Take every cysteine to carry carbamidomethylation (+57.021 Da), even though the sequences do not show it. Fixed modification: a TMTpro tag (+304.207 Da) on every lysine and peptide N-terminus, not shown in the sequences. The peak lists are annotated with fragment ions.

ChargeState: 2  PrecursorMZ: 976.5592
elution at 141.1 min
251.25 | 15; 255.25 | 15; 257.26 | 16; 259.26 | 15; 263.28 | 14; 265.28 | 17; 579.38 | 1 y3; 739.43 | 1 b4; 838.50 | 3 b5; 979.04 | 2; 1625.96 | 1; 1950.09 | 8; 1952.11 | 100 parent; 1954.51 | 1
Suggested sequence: YSALVLGMAYGAK - fairly confident
Formula: C78[13C]14H148N16[15N]4O23S | Bond coverage: 3 of 12 | Stretches of unproven order: Y1-L4, L6-Y10, G11-K13

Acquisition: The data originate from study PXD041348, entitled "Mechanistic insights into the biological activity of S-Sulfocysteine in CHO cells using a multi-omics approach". Sample source (organism): Cricetulus griseus. Experimental condition: run type: fraction series; strain: CHO-K1 GS; material: cells; extract: tryptic peptides, high pH reversed-phase fraction; fraction: fraction 4. The digesting enzyme was trypsin. Measured on timsTOF Pro.